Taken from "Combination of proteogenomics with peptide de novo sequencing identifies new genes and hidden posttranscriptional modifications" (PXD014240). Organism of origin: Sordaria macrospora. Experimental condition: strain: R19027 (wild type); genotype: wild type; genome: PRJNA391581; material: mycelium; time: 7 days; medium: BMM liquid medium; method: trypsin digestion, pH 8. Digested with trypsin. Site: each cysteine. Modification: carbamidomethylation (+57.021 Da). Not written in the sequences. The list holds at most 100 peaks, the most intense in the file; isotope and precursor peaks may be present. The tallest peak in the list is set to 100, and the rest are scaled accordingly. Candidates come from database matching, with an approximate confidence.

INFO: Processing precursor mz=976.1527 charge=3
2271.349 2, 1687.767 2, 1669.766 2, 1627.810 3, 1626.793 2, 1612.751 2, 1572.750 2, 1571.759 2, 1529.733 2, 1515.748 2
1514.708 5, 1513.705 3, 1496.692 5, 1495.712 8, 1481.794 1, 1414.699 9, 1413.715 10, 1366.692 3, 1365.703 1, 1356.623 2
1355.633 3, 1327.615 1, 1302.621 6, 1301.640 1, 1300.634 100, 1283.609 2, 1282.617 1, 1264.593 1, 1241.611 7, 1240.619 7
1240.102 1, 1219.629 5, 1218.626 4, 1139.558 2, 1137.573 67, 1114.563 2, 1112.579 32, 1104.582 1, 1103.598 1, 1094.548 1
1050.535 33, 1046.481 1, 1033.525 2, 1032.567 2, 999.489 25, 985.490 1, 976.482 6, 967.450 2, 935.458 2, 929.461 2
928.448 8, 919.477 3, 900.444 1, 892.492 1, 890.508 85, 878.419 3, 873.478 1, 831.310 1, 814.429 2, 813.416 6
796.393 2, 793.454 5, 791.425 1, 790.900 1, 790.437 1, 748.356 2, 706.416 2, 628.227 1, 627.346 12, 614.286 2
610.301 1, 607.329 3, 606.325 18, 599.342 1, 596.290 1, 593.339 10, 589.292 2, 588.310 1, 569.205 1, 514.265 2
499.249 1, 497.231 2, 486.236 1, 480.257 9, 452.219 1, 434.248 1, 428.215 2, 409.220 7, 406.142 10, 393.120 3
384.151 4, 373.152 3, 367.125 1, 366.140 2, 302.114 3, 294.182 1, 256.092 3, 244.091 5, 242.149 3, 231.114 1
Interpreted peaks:
| m/z | ion |
|---|---|
| 1300.634 | y(11) |
| 890.508 | y(8) |
| 1137.573 | y(10) |
| 1050.535 | y(9) |
| 1112.579 | b(10) |
| 999.489 | b(9) |
| 627.346 | b(6) |
| 1413.715 | y(12) |
| 593.339 | y(5) |
| 480.257 | y(4) |
| 928.448 | b(8) |
| 1495.712 | b(14)-H2O |
| 409.220 | y(3) |
| 1240.619 | b(11) |
| 1241.611 | b(11) 13C |
| 813.416 | b(7) |
| 793.454 | y(7) |
| 244.091 | QD internal |
| 1514.708 | b(14) 13C |
| 1496.692 | b(14)-NH3 |
| 242.149 | QI internal |
| 302.114 | WD internal |
| 1513.705 | b(14) |
| 1627.810 | b(15) 13C |
| 1355.633 | b(12) |
| 373.152 | WDA internal |
| 1626.793 | b(15) |
| 706.416 | y(6) |
| 1033.525 | y(9)-NH3 |
| 428.215 | GEQI internal |
| 748.356 | b(14)-H2O^2+ |
| 497.231 | b(5)-NH3 |
| 1571.759 | y(14) |
| 1669.766 | y(15)-NH3 |
| 514.265 | b(5) |
| 1572.750 | y(14) 13C |
| 1283.609 | y(11)-NH3 |
| 796.393 | b(7)-NH3 |
| 1282.617 | y(11)-H2O |
| 1094.548 | b(10)-H2O |
| 486.236 | IWDA internal |
| 1301.640 | y(11) 13C |
| 873.478 | y(8)-NH3 |
Peptide: KAGEQIWDAIQDGTIYSCPSLLASFR
Confidence: 0.99
Alternative assignments: n/a
Theoretical neutral mass: 2925.4331 Da; Precursor mass error: +1.1 ppm; Explained intensity: 78%; Backbone bonds with an ion: 18 of 25; Precursor neutral mass: 2925.436 Da